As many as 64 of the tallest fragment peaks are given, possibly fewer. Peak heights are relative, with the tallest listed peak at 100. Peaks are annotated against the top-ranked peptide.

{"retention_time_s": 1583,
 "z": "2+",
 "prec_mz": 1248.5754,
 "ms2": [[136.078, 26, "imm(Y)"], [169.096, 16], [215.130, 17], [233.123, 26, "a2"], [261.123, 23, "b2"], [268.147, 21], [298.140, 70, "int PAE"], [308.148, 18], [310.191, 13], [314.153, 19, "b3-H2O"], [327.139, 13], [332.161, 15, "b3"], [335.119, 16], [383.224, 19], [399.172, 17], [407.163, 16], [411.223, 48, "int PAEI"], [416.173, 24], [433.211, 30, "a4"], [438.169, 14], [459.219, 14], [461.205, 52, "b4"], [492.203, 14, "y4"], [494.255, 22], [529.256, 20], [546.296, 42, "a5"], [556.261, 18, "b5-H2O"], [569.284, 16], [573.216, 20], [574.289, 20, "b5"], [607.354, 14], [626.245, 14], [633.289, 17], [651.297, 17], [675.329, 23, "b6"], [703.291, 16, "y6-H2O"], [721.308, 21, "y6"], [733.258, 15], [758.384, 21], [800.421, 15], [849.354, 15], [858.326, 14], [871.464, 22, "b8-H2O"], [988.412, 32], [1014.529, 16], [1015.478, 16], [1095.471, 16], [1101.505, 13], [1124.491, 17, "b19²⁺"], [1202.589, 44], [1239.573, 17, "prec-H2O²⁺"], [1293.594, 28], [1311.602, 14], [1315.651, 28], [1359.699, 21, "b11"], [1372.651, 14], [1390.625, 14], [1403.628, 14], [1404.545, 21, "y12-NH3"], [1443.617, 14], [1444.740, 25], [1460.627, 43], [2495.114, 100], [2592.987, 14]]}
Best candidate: YPAEITLTWQRDGEDQTQDTE
How sure: 90%
Mods: none
Precursor error: +11.0 ppm
Explained intensity: 39%
Backbone bonds with an ion: 9 of 20
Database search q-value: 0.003

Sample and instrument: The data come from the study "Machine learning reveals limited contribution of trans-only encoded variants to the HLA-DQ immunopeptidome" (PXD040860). The sample was obtained from Homo sapiens. Conditions of this sample: run type: fraction series; strain: IHW09023; material: HLA-homozygous B lymphoblastoid cells; medium: RPMI with 15% fetal bovine serum and sodium pyruvate; extract: HLA-DQ-bound peptides (SPVL3 antibody affinity eluate); fraction: RP-HPLC fraction 22. The samples were not digested with a protease. Measured on TripleTOF 5600.